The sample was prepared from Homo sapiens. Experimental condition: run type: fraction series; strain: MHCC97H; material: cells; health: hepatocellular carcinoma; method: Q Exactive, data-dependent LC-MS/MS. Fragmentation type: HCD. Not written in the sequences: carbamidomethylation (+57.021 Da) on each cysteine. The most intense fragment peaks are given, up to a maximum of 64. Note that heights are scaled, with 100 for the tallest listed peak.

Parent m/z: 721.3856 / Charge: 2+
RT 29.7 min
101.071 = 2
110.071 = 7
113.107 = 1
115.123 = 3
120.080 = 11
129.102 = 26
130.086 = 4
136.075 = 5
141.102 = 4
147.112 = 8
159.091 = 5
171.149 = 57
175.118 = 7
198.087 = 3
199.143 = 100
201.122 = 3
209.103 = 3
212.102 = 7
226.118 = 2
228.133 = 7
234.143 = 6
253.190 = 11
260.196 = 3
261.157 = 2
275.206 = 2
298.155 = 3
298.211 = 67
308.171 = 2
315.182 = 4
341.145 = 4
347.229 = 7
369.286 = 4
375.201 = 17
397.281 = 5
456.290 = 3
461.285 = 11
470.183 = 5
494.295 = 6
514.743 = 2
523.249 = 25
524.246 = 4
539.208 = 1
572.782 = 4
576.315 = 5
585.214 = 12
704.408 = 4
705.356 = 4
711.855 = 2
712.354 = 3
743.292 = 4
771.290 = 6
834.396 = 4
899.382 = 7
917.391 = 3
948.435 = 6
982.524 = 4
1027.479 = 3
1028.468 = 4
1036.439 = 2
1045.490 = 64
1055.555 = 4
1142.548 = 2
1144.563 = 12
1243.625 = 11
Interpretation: VVVVPNEEDWKK - 0.99
Mods: none | Molecular formula: C66H104N16O20 | Taxon: Homo sapiens
Ions assigned:
101.071 = 2 ?
110.071 = 7 ?
113.107 = 1 ?
115.123 = 3 ?
120.080 = 11 ?
129.102 = 26 y1-H2O
130.086 = 4 y1-NH3
136.075 = 5 ?
141.102 = 4 ?
147.112 = 8 y1
159.091 = 5 imm W
171.149 = 57 a2
175.118 = 7 ?
198.087 = 3 ?
199.143 = 100 b2
201.122 = 3 ?
209.103 = 3 ?
212.102 = 7 internal PN
226.118 = 2 ?
228.133 = 7 ?
234.143 = 6 ?
253.190 = 11 ?
260.196 = 3 ?
261.157 = 2 ?
275.206 = 2 y2
298.155 = 3 ?
298.211 = 67 b3
308.171 = 2 ?
315.182 = 4 internal WK
341.145 = 4 internal PNE
347.229 = 7 ?
369.286 = 4 a4
375.201 = 17 ?
397.281 = 5 b4
456.290 = 3 ?
461.285 = 11 y3
470.183 = 5 internal PNEE
494.295 = 6 ?
514.743 = 2 ?
523.249 = 25 y8++
524.246 = 4 ?
539.208 = 1 ?
572.782 = 4 y9++
576.315 = 5 y4
585.214 = 12 internal PNEED
704.408 = 4 ?
705.356 = 4 y5
711.855 = 2 ?
712.354 = 3 ?
743.292 = 4 ?
771.290 = 6 internal PNEEDW
834.396 = 4 y6
899.382 = 7 ?
917.391 = 3 ?
948.435 = 6 y7
982.524 = 4 ?
1027.479 = 3 y8-H2O
1028.468 = 4 y8-NH3
1036.439 = 2 ?
1045.490 = 64 y8
1055.555 = 4 ?
1142.548 = 2 ?
1144.563 = 12 y9
1243.625 = 11 y10